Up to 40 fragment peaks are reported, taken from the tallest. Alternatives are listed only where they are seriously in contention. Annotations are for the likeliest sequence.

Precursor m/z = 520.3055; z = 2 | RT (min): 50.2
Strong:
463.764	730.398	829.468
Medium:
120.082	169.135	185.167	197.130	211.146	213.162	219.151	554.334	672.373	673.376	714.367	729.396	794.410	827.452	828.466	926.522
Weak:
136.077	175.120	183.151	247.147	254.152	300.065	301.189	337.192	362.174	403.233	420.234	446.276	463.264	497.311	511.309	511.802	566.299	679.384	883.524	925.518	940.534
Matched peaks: y1 at 175.12, y4 at 446.28, y6 at 672.37, y7 at 729.40, y8 at 828.47, y9 at 925.52, y9^2 at 463.26, b2 at 211.15, a2 at 183.15, y9^2+i at 463.76, y6+i at 673.38, y7+i at 730.40, y8+i at 829.47, y9+i at 926.52
Leading candidate: IPVGPETLGR as its M+1 isotope - 0.85
Elemental formula: C46H79N13O14 | Calculated mass: 1037.5869 Da | Bond coverage: 6 of 9 | Observed mass: 1038.596 Da (M+1 peak) | Order not shown by the fragments: P5-E6, T7-G9
Probable second peptide in the scan: FVDLYGAQK (2+, m/z 520.78): b2 at 247.15, b3 at 362.17, y4 at 403.23, y5 at 566.30, y6 at 679.38, y7 at 794.41

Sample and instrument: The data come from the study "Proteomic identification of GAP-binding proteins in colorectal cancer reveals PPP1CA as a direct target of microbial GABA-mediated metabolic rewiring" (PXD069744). Species sampled: Homo sapiens. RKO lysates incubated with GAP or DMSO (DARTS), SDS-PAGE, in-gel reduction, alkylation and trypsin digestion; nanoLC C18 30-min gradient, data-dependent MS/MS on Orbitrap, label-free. Experimental condition: strain: RKO; material: cell lysate; health: colorectal cancer; treatment: glyceraldehyde 3-phosphate. The protease here was trypsin. Instrument = Orbitrap Fusion Lumos; fragmentation = HCD.